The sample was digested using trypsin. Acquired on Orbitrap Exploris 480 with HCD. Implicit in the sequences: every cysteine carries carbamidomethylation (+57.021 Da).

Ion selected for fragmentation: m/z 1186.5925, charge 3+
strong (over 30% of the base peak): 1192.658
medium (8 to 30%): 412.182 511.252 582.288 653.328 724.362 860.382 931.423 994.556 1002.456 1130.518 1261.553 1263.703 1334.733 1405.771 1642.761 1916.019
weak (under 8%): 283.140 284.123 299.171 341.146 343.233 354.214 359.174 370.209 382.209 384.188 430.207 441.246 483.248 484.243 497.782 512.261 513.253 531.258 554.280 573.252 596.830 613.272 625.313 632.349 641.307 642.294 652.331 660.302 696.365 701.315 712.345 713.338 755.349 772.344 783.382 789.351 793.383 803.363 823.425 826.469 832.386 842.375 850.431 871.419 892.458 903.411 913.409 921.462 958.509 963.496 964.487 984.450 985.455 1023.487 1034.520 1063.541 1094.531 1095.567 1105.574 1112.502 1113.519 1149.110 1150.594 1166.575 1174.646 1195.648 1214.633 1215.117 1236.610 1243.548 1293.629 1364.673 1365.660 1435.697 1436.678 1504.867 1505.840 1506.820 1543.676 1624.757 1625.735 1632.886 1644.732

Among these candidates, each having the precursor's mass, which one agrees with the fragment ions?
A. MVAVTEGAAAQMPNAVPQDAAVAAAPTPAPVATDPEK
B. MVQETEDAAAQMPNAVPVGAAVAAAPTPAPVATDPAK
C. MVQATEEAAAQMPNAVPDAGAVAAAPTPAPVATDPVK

Best fit: C
Series b and y, matched ions: 2 for A, 2 for B and 27 for C.

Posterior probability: 0.99
What each peak is: y_3+ 343.233 | y_8+ 826.469 | y_10+ 994.556 | y_10++ 497.782 | y_12+ 1192.658 | y_12++ 596.830 | y_13+ 1263.703 | y_13++ 632.349 | y_14+ 1334.733 | y_15+ 1405.771 | y_18+ 1632.886 | y_21+ 1916.019 | y_21++ 958.509 | y_25++ 1149.110 | y_26++ 1214.633 | b_3+ 359.174 | b_4+ 430.207 | b_5+ 531.258 | b_6+ 660.302 | b_7+ 789.351 | b_8+ 860.382 | b_9+ 931.423 | b_10+ 1002.456 | b_11+ 1130.518 | b_12+ 1261.553 | b_15+ 1543.676 | b_16+ 1642.761 | y_12-H2O+ 1174.646 | b_5-H2O+ 513.253 | b_6-H2O+ 642.294 | b_8-H2O+ 842.375 | b_9-H2O+ 913.409 | b_10-H2O+ 984.450 | b_11-H2O+ 1112.502 | b_12-H2O+ 1243.548 | b_16-H2O+ 1624.757 | b_16-NH3+ 1625.735 | a_8+ 832.386 | internal-PNA 283.140 | internal-PDA 284.123 | internal-VQA 299.171 | internal-PDAG 341.146 | internal-PNAV 382.209 | internal-PDAGA 412.182 | internal-PVATD 484.243 | internal-PDAGAV 511.252 | b_10-H2O+ isotope 985.455